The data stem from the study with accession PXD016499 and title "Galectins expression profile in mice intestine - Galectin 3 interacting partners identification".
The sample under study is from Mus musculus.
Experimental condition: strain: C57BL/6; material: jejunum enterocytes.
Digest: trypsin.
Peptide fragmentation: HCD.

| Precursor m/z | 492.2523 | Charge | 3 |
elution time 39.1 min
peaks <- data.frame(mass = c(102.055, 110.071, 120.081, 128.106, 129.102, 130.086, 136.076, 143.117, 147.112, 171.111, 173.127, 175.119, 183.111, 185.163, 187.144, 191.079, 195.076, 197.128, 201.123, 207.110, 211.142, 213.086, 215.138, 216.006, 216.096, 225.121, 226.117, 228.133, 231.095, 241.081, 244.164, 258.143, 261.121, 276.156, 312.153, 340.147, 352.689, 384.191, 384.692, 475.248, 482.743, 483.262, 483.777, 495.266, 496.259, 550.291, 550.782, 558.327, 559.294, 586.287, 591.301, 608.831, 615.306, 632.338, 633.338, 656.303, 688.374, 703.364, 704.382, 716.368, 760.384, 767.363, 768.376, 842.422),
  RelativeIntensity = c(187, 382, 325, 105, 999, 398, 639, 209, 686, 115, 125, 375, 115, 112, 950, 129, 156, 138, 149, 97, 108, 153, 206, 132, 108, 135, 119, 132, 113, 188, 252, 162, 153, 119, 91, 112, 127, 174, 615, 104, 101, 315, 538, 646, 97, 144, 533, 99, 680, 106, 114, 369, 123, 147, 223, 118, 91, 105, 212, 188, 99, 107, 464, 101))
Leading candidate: EEVQSLREEVEK
Confidence: almost certain, 99%
Modifications: none; Formula: C61H103N17O25; Precursor mass error: +2.7 ppm; Share of listed intensity explained: 37%; Cleavages seen: 5 of 11; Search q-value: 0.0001; From protein: Nuclear mitotic apparatus protein 1 (Numa1, E9Q7G0); Protein's organism: Mus musculus; Residues whose order the peaks leave open: S5-V10
Fragment annotation: [(147.112, "y1"), (276.156, "y2"), (495.266, "y8²⁺"), (559.294, "y9²⁺"), (608.831, "y10²⁺"), (129.102, "y1-H2O"), (130.086, "y1-NH3"), (258.143, "y2-H2O"), (615.306, "y5-H2O"), (550.291, "y9-H2O²⁺"), (550.782, "y9-NH3²⁺"), (241.081, "b2-H2O"), (340.147, "b3-H2O"), (591.301, "b10-H2O²⁺"), (656.303, "b11-NH3²⁺"), (102.055, "a1"), (231.095, "a2")]